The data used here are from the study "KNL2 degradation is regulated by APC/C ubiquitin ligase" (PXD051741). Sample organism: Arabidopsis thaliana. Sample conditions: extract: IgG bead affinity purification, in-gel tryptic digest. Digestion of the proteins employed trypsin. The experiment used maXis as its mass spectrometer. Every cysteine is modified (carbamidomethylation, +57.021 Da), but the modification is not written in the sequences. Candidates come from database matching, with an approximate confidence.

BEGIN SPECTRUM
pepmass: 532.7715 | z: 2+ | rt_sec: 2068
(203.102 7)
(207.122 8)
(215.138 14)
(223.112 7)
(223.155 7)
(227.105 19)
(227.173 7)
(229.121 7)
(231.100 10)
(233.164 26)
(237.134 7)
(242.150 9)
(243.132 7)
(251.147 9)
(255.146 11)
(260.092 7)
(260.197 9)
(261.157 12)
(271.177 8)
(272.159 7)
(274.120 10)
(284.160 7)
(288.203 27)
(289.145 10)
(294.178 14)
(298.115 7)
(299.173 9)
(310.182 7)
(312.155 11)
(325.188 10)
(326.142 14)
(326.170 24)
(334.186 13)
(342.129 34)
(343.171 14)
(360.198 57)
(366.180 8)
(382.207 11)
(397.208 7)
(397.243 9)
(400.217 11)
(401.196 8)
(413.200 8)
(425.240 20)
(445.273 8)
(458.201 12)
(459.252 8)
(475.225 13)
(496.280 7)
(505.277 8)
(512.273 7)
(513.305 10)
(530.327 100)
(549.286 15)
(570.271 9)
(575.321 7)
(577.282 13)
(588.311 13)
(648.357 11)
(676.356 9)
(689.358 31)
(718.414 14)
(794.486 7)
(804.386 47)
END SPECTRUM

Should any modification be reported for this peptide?
No, nothing to report.

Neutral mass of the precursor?
Mass (neutral) 1063.528 Da, computed as (m/z − 1.00728) × 2.

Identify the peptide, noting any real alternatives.
FIDTLDGQR
Match probability: 99%

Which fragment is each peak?
360.198  y3
804.386  y7
689.358  y6
233.164  a2
343.171  y3-NH3
588.311  y5
475.225  y4
261.157  b2
458.201  y4-NH3